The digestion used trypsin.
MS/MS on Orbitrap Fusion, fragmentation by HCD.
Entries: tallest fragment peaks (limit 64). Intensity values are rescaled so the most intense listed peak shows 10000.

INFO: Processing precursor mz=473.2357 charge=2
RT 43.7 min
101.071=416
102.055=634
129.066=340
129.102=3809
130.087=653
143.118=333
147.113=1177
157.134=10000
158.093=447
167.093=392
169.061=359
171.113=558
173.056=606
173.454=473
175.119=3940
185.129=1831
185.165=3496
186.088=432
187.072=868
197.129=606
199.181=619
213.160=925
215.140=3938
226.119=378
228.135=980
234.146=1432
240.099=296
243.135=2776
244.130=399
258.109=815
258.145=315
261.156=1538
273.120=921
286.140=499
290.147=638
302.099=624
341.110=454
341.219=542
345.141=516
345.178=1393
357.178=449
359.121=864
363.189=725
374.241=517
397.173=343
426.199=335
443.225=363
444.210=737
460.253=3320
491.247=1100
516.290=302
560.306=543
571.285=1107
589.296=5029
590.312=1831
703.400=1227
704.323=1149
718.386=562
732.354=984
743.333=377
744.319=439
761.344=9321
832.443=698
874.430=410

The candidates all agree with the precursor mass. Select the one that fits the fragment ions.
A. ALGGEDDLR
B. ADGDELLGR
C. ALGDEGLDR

Choose C, ALGDEGLDR. Number of matched b and y ions: 5 for A, 4 for B and 9 for C.

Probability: 99%
Peak labels: 102.06: immonium E; 143.12: internal LG-CO; 157.13: a(2); 158.09: y(1)-NH3; 169.06: internal EG-H2O; 171.11: internal LG; 173.06: internal GD; 175.12: y(1); 185.13: b(2); 187.07: internal EG; 273.12: y(2)-NH3; 286.14: internal LGD; 290.15: y(2); 302.10: internal GDE; 357.18: b(4); 359.12: internal GDEG; 443.23: y(4)-NH3; 460.25: y(4); 571.29: y(5)-H2O; 589.30: y(5); 704.32: y(6); 743.33: y(7)-H2O; 744.32: y(7)-NH3; 761.34: y(7); 874.43: y(8)
Likely co-fragmented peptide: IEIVQESK [z=2] - 147.11: y(1); 234.15: y(2); 243.14: b(2); 363.19: y(3); 491.25: y(4); 590.31: y(5); 703.40: y(6); 832.44: y(7)